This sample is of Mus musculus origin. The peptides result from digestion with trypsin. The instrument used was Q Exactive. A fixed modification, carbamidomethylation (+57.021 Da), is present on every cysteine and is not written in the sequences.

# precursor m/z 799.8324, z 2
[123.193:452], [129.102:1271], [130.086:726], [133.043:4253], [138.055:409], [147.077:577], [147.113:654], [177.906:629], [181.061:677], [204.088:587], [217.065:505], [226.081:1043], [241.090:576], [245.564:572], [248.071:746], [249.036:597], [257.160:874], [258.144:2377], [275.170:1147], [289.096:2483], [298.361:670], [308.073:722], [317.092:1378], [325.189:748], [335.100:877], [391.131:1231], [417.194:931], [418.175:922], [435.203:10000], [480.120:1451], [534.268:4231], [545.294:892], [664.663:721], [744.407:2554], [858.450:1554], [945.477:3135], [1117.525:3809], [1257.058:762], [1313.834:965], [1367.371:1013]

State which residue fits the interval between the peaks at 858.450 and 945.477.
That is a gap of 87.027, so it matches serine (S) (residue mass 87.032).

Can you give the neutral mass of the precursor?
1597.650 Da, calculated as (m/z − 1.00728) × 2.

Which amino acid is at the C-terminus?
K = lysine.

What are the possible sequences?
SSCM(ox)GDSGGPLVCQK
Confidence: 0.99

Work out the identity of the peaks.
147.113 → y1+
275.170 → y2+
435.203 → y3+
534.268 → y4+
744.407 → y6+
858.450 → y8+
945.477 → y9+
1117.525 → y11+
335.100 → b3+
129.102 → y1-H2O+
130.086 → y1-NH3+
257.160 → y2-H2O+
258.144 → y2-NH3+
418.175 → y3-NH3+
317.092 → b3-H2O+
147.077 → a2+
248.071 → int(SC)
289.096 → int(CQ)
308.073 → int(CM(ox))
325.189 → int(GGPL)
480.120 → int(CM(ox)GD)
133.043 → immonium C(cam)

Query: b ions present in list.
b3.

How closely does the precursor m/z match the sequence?
The calculated m/z equals 799.8340; accordingly, the error equals -2.0 ppm.

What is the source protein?
Chymotrypsinogen B (Ctrb1, Q9CR35), residues 207 to 221 (other genes whose proteins hold it: 1).

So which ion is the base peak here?
The m/z 435.203 peak is y3+, meaning the last 3 residues (CQK), charge 1+.